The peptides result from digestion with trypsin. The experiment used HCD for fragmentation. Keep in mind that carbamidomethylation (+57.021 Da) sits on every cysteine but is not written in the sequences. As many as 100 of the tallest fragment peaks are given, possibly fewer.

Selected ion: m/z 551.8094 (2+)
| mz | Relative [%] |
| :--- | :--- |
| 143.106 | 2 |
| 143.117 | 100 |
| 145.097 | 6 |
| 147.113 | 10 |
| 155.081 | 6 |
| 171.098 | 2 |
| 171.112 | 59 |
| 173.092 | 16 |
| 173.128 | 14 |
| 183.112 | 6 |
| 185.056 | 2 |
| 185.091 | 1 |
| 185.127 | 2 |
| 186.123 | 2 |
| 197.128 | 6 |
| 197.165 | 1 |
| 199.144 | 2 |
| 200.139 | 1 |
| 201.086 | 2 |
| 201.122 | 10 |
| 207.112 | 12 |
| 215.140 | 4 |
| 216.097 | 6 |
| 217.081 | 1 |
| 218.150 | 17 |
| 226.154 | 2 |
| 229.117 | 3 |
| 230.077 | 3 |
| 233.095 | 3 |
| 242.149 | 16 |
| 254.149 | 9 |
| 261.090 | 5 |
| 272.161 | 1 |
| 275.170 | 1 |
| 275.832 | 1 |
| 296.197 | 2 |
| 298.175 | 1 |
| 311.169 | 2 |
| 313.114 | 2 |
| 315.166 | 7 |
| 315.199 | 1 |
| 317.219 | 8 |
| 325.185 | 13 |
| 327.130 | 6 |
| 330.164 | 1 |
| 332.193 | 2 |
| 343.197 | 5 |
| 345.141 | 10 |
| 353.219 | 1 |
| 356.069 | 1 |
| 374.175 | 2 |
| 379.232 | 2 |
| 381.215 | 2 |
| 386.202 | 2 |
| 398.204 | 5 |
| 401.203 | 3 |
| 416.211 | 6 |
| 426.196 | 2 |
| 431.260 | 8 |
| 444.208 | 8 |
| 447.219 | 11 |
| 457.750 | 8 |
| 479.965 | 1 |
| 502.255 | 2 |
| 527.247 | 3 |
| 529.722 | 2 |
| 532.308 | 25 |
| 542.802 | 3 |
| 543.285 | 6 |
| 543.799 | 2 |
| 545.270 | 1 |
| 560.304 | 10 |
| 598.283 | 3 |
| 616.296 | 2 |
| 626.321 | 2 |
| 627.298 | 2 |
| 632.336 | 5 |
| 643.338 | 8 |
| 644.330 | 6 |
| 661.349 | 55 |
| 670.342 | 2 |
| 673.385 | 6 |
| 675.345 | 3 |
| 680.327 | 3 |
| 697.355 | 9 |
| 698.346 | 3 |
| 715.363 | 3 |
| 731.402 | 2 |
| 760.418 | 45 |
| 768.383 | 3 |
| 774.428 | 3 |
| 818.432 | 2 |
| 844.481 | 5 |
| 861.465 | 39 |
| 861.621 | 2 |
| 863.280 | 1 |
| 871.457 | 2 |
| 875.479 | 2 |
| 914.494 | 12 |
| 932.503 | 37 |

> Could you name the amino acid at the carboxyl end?
K = lysine.

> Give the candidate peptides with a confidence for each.
GIATVETNVAK, probability 99%

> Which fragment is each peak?
y_1: 147.113
y_2: 218.150
y_3: 317.219
y_4: 431.260
y_5: 532.308
y_6: 661.349
y_7: 760.418
y_8: 861.465
y_9: 932.503
b_2: 171.112
b_3: 242.149
b_4: 343.197
y_2-H2O: 200.139
y_2-NH3: 201.122
y_6-H2O: 643.338
y_9-H2O: 914.494
y_9-H2O++: 457.750
b_4-H2O: 325.185
b_8-H2O: 768.383
a_2: 143.117
a_4: 315.199
precursor-H2O++: 542.802
int AT-CO: 145.097
int AT-H2O: 155.081
int AT: 173.092
int IA: 185.127
int TN: 216.097
int VE: 229.117
int ATV-H2O: 254.149
int ATV: 272.161
int TNV: 315.166
int ETN-H2O: 327.130
int TVE: 330.164
int ETN: 345.141
int TNVA: 386.202
int ATVE: 401.203
int VETN: 444.208
Probable second peptide in the scan: MELVSQAAQK/2 at m/z 552.79, with b_2 261.090, y_2 275.170, b_3 374.175, y_6 632.336, y_7 731.402, y_8 844.481